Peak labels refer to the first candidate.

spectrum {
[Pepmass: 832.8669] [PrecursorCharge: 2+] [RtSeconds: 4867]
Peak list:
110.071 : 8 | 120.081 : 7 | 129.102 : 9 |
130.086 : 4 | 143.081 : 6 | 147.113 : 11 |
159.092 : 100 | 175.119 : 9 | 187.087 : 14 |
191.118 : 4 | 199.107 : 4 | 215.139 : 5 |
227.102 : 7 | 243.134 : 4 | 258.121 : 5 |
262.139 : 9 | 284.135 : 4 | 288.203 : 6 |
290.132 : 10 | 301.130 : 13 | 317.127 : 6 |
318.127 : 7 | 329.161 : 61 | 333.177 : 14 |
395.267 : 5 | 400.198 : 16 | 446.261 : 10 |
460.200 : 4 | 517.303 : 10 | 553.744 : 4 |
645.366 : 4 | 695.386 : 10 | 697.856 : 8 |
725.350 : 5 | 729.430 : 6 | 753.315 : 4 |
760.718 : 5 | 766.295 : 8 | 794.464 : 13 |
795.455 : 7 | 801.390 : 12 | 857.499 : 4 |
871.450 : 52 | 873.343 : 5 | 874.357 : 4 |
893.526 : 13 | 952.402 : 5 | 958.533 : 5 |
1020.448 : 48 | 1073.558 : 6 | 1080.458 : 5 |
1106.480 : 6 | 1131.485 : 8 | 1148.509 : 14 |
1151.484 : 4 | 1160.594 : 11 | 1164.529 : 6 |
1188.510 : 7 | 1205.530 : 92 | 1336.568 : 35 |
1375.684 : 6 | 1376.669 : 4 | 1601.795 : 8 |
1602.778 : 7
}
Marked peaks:
  147.113 y1 +K
  262.139 y2 +D
  333.177 y3 +A
  446.261 y4 +L
  517.303 y5 +A
  871.450 y8 +PEQ
  1020.448 y9 +C(+45.99)
  1148.509 y10 +Q
  1205.530 y11 +G
  1336.568 y12 +M
  143.081 b2 +AA
  329.161 b3 +W
  460.200 b4 +M
  129.102 y1-H2O
  130.086 y1-NH3
  1131.485 y10-NH3
  1188.510 y11-NH3
  753.315 y13-NH3++
  199.107 int PE-CO
  227.102 int PE
  290.132 int WM-CO
  317.127 int MGQ
  318.127 int WM
  159.092 Imm-W
Hits:
  AAWMGQC(+45.99)PEQALADK - 99%
Molecular formula: C70H109N19O22S3
Calculated mass: 1663.7157 Da
Precursor error: +2.1 ppm
Cleavages seen: 11 of 14

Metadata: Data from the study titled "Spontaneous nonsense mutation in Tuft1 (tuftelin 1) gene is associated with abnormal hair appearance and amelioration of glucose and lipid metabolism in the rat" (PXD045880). This one is from Rattus norvegicus. Proteins were subjected to digestion with trypsin. How were the spectra acquired? On Orbitrap Exploris 480, using HCD.